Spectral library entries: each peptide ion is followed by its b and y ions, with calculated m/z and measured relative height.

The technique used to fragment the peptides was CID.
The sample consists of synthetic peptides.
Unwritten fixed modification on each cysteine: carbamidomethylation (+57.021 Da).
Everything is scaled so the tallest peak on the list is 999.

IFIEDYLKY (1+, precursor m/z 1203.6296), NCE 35
374.244	37	b3+
423.260	29	y3+
503.286	193	b4+
586.324	139	y4+
618.313	115	b5+
701.350	124	y5+
781.377	999	b6+
830.393	92	y6+
894.461	569	b7+
943.477	110	y7+
1022.556	114	b8+
1090.546	28	y8+

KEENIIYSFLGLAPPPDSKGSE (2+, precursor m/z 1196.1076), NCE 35
387.187	3	b3+
420.209	5	y4+
501.230	3	b4+
507.241	83	y5+
549.277	1	y11++
577.788	1	y12++
614.314	19	b5+
622.268	69	y6+
634.330	1	y13++
704.380	1	b12++
707.864	1	y14++
719.321	43	y7+
727.398	35	b6+
739.898	1	b13++
751.380	1	y15++
788.424	2	b14++
816.373	136	y8+
832.912	1	y16++
836.951	1	b15++
885.477	1	b16++
889.454	1	y17++
890.462	45	b7+
913.426	999	y9+
977.494	23	b8+
984.463	218	y10+
986.507	5	b18++
1003.017	2	y19++
1050.554	6	b19++
1067.539	3	y20++
1079.065	9	b20++
1097.547	18	y11+
1122.581	40	b21++
1124.562	35	b9+
1132.060	14	y21++
1154.569	112	y12+
1237.646	96	b10+
1267.653	40	y13+
1294.668	28	b11+
1407.752	192	b12+
1414.721	35	y14+
1478.789	790	b13+
1501.753	73	y15+
1575.842	46	b14+
1664.817	80	y16+
1672.895	13	b15+
1769.947	2	b16+
1777.901	41	y17+
1884.974	52	b17+
1890.985	5	y18+
1972.006	4	b18+

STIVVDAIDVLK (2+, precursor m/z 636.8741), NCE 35
189.087	22	b2+
260.197	56	y2+
302.171	191	b3+
359.265	75	y3+
387.224	8	y7++
401.239	383	b4+
474.292	478	y4+
486.292	9	y9++
500.308	283	b5+
542.834	356	y10++
587.376	196	y5+
593.358	20	y11++
615.335	110	b6+
658.413	180	y6+
686.372	94	b7+
773.440	843	y7+
799.456	211	b8+
872.509	999	y8+
914.483	58	b9+
971.577	602	y9+
1013.551	57	b10+
1084.661	183	y10+
1126.635	105	b11+

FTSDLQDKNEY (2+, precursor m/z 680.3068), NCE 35
249.123	57	b2+
311.124	17	y2+
336.155	3	b3+
425.167	24	y3+
451.182	53	b4+
455.219	3	y7++
468.227	8	b8++
525.249	72	b9++
553.262	62	y4+
556.249	24	y9++
564.266	72	b5+
589.770	999	b10++
606.773	23	y10++
668.289	104	y5+
692.325	44	b6+
796.347	94	y6+
807.352	70	b7+
909.431	57	y7+
935.447	85	b8+
1024.458	33	y8+
1049.490	99	b9+
1111.490	136	y9+
1178.532	147	b10+
1212.538	6	y10+

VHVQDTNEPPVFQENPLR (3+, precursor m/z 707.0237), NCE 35
237.135	10	b2+
250.153	1	y4++
288.203	8	y2+
290.148	1	b5++
336.203	6	b3+
378.704	16	y6++
385.256	81	y3+
452.238	81	y7++
462.215	53	b8++
464.262	23	b4+
499.299	92	y4+
501.772	15	y8++
510.741	85	b9++
550.298	41	y9++
559.267	35	b10++
579.289	19	b5+
598.825	999	y10++
608.801	168	b11++
628.341	107	y5+
663.346	36	y11++
680.336	86	b6+
682.336	119	b12++
720.367	42	y12++
746.365	107	b13++
756.400	97	y6+
794.379	44	b7+
810.886	84	b14++
828.405	41	y14++
867.908	120	b15++
892.434	15	y15++
903.468	156	y7+
916.434	3	b16++
923.422	502	b8+
972.976	36	b17++
1002.537	26	y8+
1010.498	1	y17++
1020.474	13	b9+
1099.589	71	y9+
1117.527	2	b10+
1196.642	50	y10+
1216.596	47	b11+
1325.685	1	y11+
1363.664	8	b12+

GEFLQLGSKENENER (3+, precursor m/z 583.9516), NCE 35
175.119	7	y1+
187.071	63	b2+
209.606	1	y3++
274.127	3	y4++
304.162	18	y2+
331.149	25	y5++
334.140	116	b3+
418.204	115	y3+
447.224	105	b4+
459.717	48	y7++
480.761	48	b9++
531.744	578	y9++
545.282	142	b10++
547.247	118	y4+
575.282	51	b5+
588.286	21	y10++
602.304	123	b11++
652.315	441	y11++
661.290	181	y5+
666.825	159	b12++
688.366	159	b6+
708.857	226	y12++
723.847	12	b13++
745.388	39	b7+
782.392	999	y13++
788.368	33	b14++
790.333	60	y6+
832.420	20	b8+
918.428	2	y7+
960.515	24	b9+
1005.460	1	y8+
1062.481	1	y9+
1089.557	18	b10+
1203.600	2	b11+
1446.686	1	b13+

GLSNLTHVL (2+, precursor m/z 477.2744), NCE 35
171.113	201	b2+
231.170	97	y2+
235.142	3	y4++
258.145	83	b3+
291.684	5	y5++
362.193	42	b7++
368.229	403	y3+
372.188	69	b4+
392.222	406	y7++
411.727	348	b8++
448.764	164	y8++
469.277	999	y4+
485.272	262	b5+
582.361	171	y5+
586.320	206	b6+
696.404	196	y6+
723.378	210	b7+
783.436	814	y7+
822.447	465	b8+

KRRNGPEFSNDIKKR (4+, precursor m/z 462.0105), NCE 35
143.105	1	b2++
152.111	1	y2++
175.119	128	y1+
182.136	7	y4+++
216.158	26	y3++
220.478	3	y5+++
221.156	37	b3++
237.145	2	b6+++
272.700	581	y4++
280.160	30	b7+++
285.203	34	b2+
287.503	7	y7+++
303.214	149	y2+
306.688	7	b5++
329.182	5	b8+++
330.214	19	y5++
355.214	7	b6++
358.193	7	b9+++
379.540	11	y9+++
387.235	18	y6++
396.207	15	b10+++
411.891	20	y10+++
419.736	28	b7++
431.309	277	y3+
434.550	47	b11+++
441.304	111	b3+
472.244	14	b12+++
493.270	31	b8++
504.285	50	y8++
514.943	20	b13+++
536.786	30	b9++
544.393	534	y4+
555.347	10	b4+
568.807	29	y9++
572.980	74	y14+++
593.807	90	b10++
612.369	14	b5+
617.333	60	y10++
645.844	822	y11++
651.321	999	b11++
659.420	18	y5+
707.863	46	b12++
771.910	7	b13++
773.463	20	y6+
780.916	2	y13++
835.958	1	b14++
838.464	1	b7+
860.495	18	y7+
1007.563	7	y8+
1136.606	2	y9+
1233.659	1	y10+

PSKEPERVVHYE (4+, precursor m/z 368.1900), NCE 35
148.060	81	y1+
157.097	22	b3++
185.092	22	b2+
221.618	113	b4++
224.595	1	y3++
268.145	30	y6+++
270.145	4	b5++
274.129	1	y4++
275.480	4	b7+++
308.503	2	b8+++
311.124	205	y2+
311.159	205	y7+++
313.187	35	b3+
323.663	2	y5++
334.666	2	b6++
341.526	10	b9+++
386.524	5	y9+++
387.212	621	b10+++
401.714	39	y6++
441.567	141	b11+++
442.230	101	b4+
448.183	999	y3+
462.251	39	b8++
466.235	29	y7++
514.762	518	y8++
539.282	1	b5+
547.251	8	y4+
579.283	74	y9++
580.315	422	b10++
643.330	2	y10++
646.320	4	y5+
668.325	2	b6+
802.421	1	y6+
824.426	1	b7+
923.495	1	b8+
1022.563	1	b9+
1028.516	1	y8+

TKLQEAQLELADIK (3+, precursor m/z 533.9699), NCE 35
172.121	1	b3++
223.634	6	y4++
230.150	172	b2+
236.150	14	b4++
260.197	412	y2+
280.176	51	y5++
300.671	57	b5++
336.190	133	b6++
343.234	71	b3+
344.697	123	y6++
375.224	280	y3+
400.219	405	b7++
401.239	303	y7++
446.261	545	y4+
456.761	550	b8++
465.269	272	y8++
471.293	241	b4+
500.787	261	y9++
521.282	999	b9++
559.345	868	y5+
565.309	190	y10++
577.824	559	b10++
600.335	203	b5+
613.343	405	b11++
629.338	113	y11++
670.856	973	b12++
671.372	606	b6+
685.880	461	y12++
688.388	930	y6+
727.398	373	b13++
749.927	50	y13++
799.431	329	b7+
801.472	521	y7+
912.515	109	b8+
929.530	68	y8+
1000.567	14	y9+
1041.557	43	b9+
1129.610	21	y10+
1340.706	4	b12+